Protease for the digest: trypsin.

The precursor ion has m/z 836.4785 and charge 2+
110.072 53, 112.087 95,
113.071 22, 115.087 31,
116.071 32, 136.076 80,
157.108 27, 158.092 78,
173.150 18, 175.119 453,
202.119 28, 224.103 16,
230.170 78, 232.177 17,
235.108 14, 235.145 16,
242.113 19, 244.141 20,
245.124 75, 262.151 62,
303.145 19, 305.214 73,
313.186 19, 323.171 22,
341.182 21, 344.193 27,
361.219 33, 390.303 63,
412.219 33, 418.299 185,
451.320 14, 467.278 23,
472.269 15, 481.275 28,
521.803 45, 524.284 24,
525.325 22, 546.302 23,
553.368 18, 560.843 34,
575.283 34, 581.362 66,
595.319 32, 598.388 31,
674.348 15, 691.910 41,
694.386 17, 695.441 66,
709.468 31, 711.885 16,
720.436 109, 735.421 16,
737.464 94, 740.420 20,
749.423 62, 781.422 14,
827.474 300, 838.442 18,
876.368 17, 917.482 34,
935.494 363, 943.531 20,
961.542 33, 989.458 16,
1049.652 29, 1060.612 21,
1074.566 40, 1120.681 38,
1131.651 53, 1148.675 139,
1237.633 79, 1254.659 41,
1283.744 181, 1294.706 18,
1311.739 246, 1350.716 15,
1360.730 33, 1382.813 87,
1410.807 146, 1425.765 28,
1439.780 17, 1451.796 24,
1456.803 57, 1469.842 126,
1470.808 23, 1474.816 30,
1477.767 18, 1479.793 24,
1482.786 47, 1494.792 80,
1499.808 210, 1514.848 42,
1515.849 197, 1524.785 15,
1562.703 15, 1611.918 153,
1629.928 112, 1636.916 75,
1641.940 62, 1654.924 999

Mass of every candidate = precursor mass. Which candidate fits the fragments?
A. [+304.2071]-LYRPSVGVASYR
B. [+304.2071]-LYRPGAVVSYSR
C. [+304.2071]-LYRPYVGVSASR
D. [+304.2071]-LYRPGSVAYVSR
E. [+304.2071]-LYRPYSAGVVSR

D - [+304.2071]-LYRPGSVAYVSR.

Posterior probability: 99%
Marked peaks: {"175.119": "y1", "935.494": "y9", "827.474": "prec-18(2+)", "1311.739": "b9", "418.299": "b1", "1283.744": "a9", "1410.807": "b10", "1148.675": "b8", "720.436": "b3-17", "112.087": "immonium R-17", "737.464": "b3", "1382.813": "a10", "136.076": "immonium Y", "1237.633": "y11-17", "158.092": "y1-17", "245.124": "y2-17", "305.214": "whole tag", "581.362": "b2", "390.303": "a1", "749.423": "b11(2+)", "262.151": "y2", "1131.651": "b8-17", "1254.659": "y11", "1074.566": "y10-17", "1120.681": "a8", "575.283": "PGSVAY internal", "917.482": "y9-18", "412.219": "PGSVA internal", "361.219": "y3", "961.542": "b6-17", "595.319": "y5", "709.468": "a3", "481.275": "b6-17(2+)", "344.193": "y3-17", "157.108": "y1-18", "524.284": "y4", "546.302": "y10(2+)", "1060.612": "b7-17", "341.182": "PGSV internal", "244.141": "y2-18", "740.420": "b11-18(2+)", "242.113": "PGS internal", "553.368": "a2", "838.442": "y8", "1294.706": "b9-17", "694.386": "y6", "224.103": "PGS-18 internal", "235.108": "AY internal", "781.422": "y7"}